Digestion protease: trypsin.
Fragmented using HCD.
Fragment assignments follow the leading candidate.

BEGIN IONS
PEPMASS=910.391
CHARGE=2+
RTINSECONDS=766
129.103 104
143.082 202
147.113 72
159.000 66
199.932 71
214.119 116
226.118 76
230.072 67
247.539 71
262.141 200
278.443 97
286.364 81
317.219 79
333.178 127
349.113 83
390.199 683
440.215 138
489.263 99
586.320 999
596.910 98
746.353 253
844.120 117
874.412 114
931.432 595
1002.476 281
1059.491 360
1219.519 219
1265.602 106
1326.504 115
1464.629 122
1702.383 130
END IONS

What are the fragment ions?
y1 +K	147.113
y2 +D	262.141
y3 +A	333.178
y4 +G	390.199
y5 +V	489.263
y6 +P	586.320
y7 +C(cam)	746.353
y9 +GA	874.412
y10 +G	931.432
y11 +A	1002.476
y12 +G	1059.491
y13 +C(cam)	1219.519
b2 +AA	143.082
b3 +A	214.119
y1-18	129.103
internal PVGAD	440.215

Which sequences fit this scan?
AAASGENC(cam)GAGGAC(cam)PVGADK, 99%

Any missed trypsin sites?
No, none.